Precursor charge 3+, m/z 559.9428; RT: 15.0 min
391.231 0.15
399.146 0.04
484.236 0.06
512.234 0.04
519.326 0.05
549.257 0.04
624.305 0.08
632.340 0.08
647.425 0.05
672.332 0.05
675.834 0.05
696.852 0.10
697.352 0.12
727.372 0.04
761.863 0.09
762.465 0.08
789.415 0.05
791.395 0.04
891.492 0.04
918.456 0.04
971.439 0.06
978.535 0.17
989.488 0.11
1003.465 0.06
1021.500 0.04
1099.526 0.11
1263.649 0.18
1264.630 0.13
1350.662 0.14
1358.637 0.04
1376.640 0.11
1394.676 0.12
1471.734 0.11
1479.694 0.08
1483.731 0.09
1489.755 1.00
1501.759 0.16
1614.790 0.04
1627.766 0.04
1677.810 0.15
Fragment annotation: y3 +PFK = 391.23; y4 +K = 519.33; y5 +K = 647.43; y6 +D = 762.47; y7 +E = 891.49; y8 +S = 978.54; y11 +DGL = 1263.65; y11++ = 632.34; y12++ +E = 696.85; y13 +P = 1489.76; y13-H2O = 1471.73; precursor = 1677.81; int(PEDGL) = 512.23; y12++ iso1 = 697.35
Best hit: [Carbamidomethyl]-MPEDGLSEDKKPFK
Certainty: more likely than not
Competing matches: M[Carbamidomethyl]PEDGLSEDKKPFK (less likely)
The fragments leave the site open.
Protein: Caldesmon 1 (Cald1, E9QA15); Observed mass: 1676.807 Da

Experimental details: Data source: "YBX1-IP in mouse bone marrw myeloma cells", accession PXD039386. The analysed material came from Mus musculus. Conditions of this sample: material: bone marrow myeloma cells; treatment: immunoprecipitation with anti-YBX1 antibody; extract: YBX1 immunoprecipitate, in-gel trypsin digest. Enzymatic digestion was performed using trypsin. The measurements used Q Exactive HF as the mass spectrometer and CID for fragmentation.